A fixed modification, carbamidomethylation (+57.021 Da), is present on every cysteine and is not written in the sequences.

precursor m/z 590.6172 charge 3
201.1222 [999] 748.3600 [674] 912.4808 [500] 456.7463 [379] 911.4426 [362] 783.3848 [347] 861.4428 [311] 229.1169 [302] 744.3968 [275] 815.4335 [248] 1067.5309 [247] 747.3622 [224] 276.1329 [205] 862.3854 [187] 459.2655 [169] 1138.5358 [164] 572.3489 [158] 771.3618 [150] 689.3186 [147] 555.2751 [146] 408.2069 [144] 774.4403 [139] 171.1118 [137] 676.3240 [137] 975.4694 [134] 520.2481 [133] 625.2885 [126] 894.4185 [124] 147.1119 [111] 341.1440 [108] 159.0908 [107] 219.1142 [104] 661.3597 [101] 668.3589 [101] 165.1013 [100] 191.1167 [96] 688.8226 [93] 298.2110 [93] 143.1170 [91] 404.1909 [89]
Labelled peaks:
147.1119  y1
201.1222  a2
229.1169  b2
404.1909  int(FQQ)
625.2885  y11-NH3^2
676.3240  y6
688.8226  y12-H2O^2
689.3186  y12-NH3^2
747.3622  y7
771.3618  y13^2
862.3854  y8
975.4694  y9
1138.5358  y10
Possible peptides:
  DLFQQYLDAGNDKDK (99%)
Modified residues: none
Theoretical neutral mass: 1768.8268 Da
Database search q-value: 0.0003
Order not shown by the fragments: D1-L2, F3-Q5, G10-D14

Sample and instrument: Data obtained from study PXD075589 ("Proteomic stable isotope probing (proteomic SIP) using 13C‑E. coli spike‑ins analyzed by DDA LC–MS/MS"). Sample conditions: organism: mouse gut microbiome with Escherichia coli spike-in; material: feces peptides spiked with E. coli peptides; treatment: 13C-labeled E. coli peptide spike-in; dose: 50 atom% 13C. Proteolysis: trypsin. Spectra were recorded on Orbitrap Fusion using HCD fragmentation.